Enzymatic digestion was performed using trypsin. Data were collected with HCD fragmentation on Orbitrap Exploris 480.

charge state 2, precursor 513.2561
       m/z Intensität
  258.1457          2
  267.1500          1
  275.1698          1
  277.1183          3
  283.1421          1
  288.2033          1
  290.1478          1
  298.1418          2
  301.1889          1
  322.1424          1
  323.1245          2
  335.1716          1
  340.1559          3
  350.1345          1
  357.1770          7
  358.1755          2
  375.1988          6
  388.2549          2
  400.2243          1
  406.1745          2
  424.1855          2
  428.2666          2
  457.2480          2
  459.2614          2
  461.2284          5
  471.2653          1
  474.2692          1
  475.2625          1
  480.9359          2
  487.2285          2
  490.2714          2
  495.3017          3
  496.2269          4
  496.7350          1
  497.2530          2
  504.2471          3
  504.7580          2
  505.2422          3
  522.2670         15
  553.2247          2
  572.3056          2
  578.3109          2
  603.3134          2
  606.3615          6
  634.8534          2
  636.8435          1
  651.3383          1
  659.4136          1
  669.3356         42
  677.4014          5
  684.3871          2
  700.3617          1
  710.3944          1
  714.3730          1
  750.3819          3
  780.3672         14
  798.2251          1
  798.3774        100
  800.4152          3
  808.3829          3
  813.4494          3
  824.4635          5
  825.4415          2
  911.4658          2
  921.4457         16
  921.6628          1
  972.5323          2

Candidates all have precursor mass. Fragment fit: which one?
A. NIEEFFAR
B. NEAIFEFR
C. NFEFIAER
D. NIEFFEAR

Answer: D
The b and y ions that match come to 6 for A, 1 for B, 2 for C and 8 for D.

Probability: 0.98
Ion assignments: 798.3774 y6, 669.3356 y5, 522.2670 y4, 357.1770 b3, 375.1988 y3, 504.2471 b4, 277.1183 internal EF, 505.2422 y4-NH3, 911.4658 y7, 424.1855 internal EFF, 406.1745 internal EFF-H2O, 358.1755 y3-NH3, 335.1716 y5 2+